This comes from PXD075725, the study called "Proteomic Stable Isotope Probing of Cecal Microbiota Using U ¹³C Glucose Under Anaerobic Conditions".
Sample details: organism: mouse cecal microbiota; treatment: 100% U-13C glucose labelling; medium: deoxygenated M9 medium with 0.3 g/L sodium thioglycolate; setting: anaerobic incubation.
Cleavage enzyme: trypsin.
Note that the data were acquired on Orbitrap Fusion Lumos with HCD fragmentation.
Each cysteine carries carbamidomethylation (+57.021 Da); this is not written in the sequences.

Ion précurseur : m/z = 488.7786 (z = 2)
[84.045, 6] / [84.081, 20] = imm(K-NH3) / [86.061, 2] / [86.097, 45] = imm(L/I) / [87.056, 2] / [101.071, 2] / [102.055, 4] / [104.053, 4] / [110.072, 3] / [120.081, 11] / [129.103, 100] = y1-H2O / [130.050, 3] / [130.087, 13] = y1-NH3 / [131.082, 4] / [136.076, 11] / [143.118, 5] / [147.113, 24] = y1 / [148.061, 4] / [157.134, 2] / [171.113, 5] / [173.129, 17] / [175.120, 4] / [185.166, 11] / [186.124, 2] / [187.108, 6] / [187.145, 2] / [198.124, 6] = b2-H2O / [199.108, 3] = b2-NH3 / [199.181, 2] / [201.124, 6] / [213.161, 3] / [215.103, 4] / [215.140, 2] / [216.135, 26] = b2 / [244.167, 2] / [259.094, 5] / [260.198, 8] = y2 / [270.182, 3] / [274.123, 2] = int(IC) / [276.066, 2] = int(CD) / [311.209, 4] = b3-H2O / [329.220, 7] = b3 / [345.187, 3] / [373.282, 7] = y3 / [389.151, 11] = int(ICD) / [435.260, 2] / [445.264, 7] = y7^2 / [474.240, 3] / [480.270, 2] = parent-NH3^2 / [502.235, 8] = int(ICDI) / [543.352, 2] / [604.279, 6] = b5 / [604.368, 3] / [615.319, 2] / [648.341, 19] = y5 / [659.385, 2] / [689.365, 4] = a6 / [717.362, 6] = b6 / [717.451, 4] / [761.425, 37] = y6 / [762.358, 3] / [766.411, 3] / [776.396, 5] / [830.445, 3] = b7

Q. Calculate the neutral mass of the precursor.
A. 975.543 Da, i.e. (m/z − 1.00728) × 2.

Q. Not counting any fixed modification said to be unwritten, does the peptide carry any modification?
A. No.

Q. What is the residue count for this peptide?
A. Residues: 8.

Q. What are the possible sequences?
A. SKICDILK
Match probability: 0.99
Not ruled out: none

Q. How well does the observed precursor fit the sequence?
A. The theoretical m/z is 488.7784, which gives an error of +0.4 ppm.